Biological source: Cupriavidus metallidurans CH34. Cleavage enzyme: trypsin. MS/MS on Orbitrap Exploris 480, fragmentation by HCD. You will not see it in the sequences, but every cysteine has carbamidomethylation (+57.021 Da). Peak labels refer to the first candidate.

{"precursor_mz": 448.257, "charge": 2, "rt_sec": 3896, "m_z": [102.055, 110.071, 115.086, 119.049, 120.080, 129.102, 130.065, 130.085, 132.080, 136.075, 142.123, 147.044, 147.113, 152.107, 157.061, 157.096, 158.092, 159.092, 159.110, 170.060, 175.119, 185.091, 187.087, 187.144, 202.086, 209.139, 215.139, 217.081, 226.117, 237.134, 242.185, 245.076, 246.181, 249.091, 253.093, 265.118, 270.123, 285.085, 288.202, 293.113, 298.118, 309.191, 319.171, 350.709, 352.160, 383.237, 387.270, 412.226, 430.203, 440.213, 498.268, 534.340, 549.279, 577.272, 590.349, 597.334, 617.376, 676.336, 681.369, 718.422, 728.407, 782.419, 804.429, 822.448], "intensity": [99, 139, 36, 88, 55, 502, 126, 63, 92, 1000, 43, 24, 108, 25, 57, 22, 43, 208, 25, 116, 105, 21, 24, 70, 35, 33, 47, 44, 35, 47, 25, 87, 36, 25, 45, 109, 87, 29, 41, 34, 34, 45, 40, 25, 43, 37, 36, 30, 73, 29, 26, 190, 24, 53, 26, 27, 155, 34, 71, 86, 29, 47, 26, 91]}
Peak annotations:
mz,ion
120.080,immonium F
158.092,y1-NH3
175.119,y1
187.144,a2
215.139,b2
288.202,y2
387.270,y3
534.340,y4
617.376,y5-CH4SO
681.369,y5
718.422,y6-CH4SO
782.419,y6
Best candidate: LTM(+15.99)FVLR - 90%
Matched intensity: 18%
Cleavages seen: 6 of 6
Protein's organism: Cupriavidus metallidurans
Precursor neutral mass: 894.499 Da
Probable second peptide in the scan: YEWDEIKPQVDHVK (4+, m/z 447.23): y1 147.113, y2 246.181, b2 293.113, y3 383.237, y4 498.268, y5 597.334, y7 822.448